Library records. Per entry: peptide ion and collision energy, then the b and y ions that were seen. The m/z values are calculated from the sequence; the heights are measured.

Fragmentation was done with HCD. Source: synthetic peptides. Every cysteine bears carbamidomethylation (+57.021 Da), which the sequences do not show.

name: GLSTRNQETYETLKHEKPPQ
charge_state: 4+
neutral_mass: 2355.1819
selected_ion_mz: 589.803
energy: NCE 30
mz_values: [729.37, 341.18, 700.36, 171.11, 735.88, 235.14, 685.36, 147.08, 368.19, 735.38, 244.13, 603.83, 469.28, 539.31, 598.32, 800.40, 432.24, 666.67, 737.38, 863.47, 258.14, 488.78, 490.92, 629.34, 757.40, 886.44, 1050.03]
intensity_values: [999, 266, 178, 133, 133, 89, 89, 78, 78, 78, 67, 44, 33, 33, 33, 33, 22, 22, 22, 22, 11, 11, 11, 11, 11, 11, 11]
label: ["y18^3", "y3", "y17^3", "b2", "y12^2", "y4^2", "y11^2", "y1", "y6^2", "y6", "y2", "y10^2", "y4", "y9^2", "y5", "y13^2", "y7^2", "y16^3", "b19^3", "y7", "b3", "y8^2", "y12^3", "b6", "b7", "b8", "y17^2"]

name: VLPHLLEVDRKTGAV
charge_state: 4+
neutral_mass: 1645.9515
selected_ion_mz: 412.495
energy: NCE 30
mz_values: [446.59, 478.94, 600.85, 669.38, 544.31, 213.16, 118.09, 423.25, 974.53, 1087.61, 487.77, 316.20, 845.48, 516.64, 746.42, 631.39, 717.91, 189.12, 1200.69, 510.63]
intensity_values: [999, 959, 739, 450, 310, 170, 140, 130, 120, 120, 100, 70, 70, 60, 60, 50, 50, 40, 30, 20]
label: ["y12^3", "y13^3", "y11^2", "y12^2", "y10^2", "b2", "y1", "y8^2", "y9", "y10", "y9^2", "y6^2", "y8", "y14^3", "y7", "y6", "y13^2", "y2", "y11", "b14^3"]

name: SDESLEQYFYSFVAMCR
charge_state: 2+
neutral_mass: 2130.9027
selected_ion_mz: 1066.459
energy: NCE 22
mz_values: [537.23, 1180.53, 870.40, 1033.46, 952.39, 1343.59, 789.33, 466.19, 783.36, 335.15, 661.27, 1099.46, 636.30, 1471.65, 1262.52, 1600.69, 532.22, 1595.69, 175.12, 419.14, 900.91]
intensity_values: [999, 859, 789, 719, 500, 500, 470, 460, 380, 370, 360, 340, 320, 300, 240, 180, 160, 90, 70, 60, 60]
label: ["y4", "y9", "y7", "y8", "b8", "y10", "b7", "y3", "y6", "y2", "b6", "b9", "y5", "y11", "b10", "y12", "b5", "b13", "y1", "b4", "y14^2"]

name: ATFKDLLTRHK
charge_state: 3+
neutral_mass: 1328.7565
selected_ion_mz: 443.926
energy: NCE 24
mz_values: [579.34, 592.33, 384.25, 629.87, 541.32, 505.81, 563.28, 173.09, 676.37, 441.76, 147.11, 882.52, 654.40, 327.71, 440.27, 271.16, 523.80, 767.49, 284.17, 395.23, 448.26, 789.45, 1046.60]
intensity_values: [999, 360, 300, 300, 280, 250, 210, 170, 150, 120, 110, 70, 50, 40, 40, 30, 30, 30, 20, 20, 20, 20, 20]
label: ["y9^2", "b10^2", "y6^2", "y10^2", "y4", "y8^2", "b5", "b2", "b6", "y7^2", "y1", "y7", "y5", "y5^2", "y3", "y4^2", "b9^2", "y6", "y2", "b7^2", "b4", "b7", "b9"]

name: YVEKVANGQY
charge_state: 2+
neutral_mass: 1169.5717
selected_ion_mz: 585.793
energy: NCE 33
mz_values: [182.08, 263.14, 908.45, 619.34, 690.38, 392.18, 861.45, 804.43, 779.40, 520.28, 1007.52, 431.23, 989.51, 310.14, 367.16, 651.31, 552.24, 402.72, 481.20]
intensity_values: [999, 739, 519, 350, 340, 170, 160, 140, 130, 120, 110, 90, 80, 70, 60, 40, 30, 20, 20]
label: ["y1", "b2", "y8", "b5", "b6", "b3", "b8", "b7", "y7", "b4", "y9", "b8^2", "b9", "y2", "y3", "y6", "y5", "b7^2", "y4"]

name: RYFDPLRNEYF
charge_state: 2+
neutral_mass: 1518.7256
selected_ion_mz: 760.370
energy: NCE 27
mz_values: [938.47, 582.27, 596.30, 677.83, 474.76, 792.40, 1363.63, 329.15, 166.09, 467.24, 531.78, 1200.57]
intensity_values: [999, 979, 90, 40, 30, 30, 30, 20, 10, 10, 10, 10]
label: ["y7", "b4", "b9^2", "b10^2", "b7^2", "b6", "y10", "y2", "y1", "b3", "b8^2", "y9"]

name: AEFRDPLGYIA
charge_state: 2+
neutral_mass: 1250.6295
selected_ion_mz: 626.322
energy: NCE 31
mz_values: [1049.51, 886.44, 203.14, 829.42, 619.28, 525.26, 443.72, 1051.56, 201.09, 504.26]
intensity_values: [999, 539, 190, 100, 70, 60, 40, 40, 20, 20]
label: ["b9", "b8", "y2", "b7", "b5", "b9^2", "b8^2", "y9", "b2", "b4"]

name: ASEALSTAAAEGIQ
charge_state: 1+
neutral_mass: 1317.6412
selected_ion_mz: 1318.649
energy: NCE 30
mz_values: [359.16, 472.24, 288.12, 731.36, 802.39, 147.08, 873.43, 660.32, 559.27, 446.22, 1059.50, 517.26, 659.34, 260.16, 317.18, 1002.47, 159.08, 1172.58]
intensity_values: [999, 853, 786, 629, 629, 415, 337, 258, 236, 225, 225, 213, 157, 146, 135, 123, 101, 56]
label: ["b4", "b5", "b3", "b8", "b9", "y1", "b10", "b7", "b6", "y4", "b12", "y5", "y7", "y2", "y3", "b11", "b2", "b13"]

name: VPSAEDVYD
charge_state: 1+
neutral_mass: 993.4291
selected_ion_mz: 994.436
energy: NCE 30
mz_values: [599.27, 698.34, 484.24, 197.13, 355.20, 284.16, 895.37, 297.11, 861.40]
intensity_values: [999, 270, 130, 110, 100, 90, 90, 60, 60]
label: ["b6", "b7", "b5", "b2", "b4", "b3", "y8", "y2", "b8"]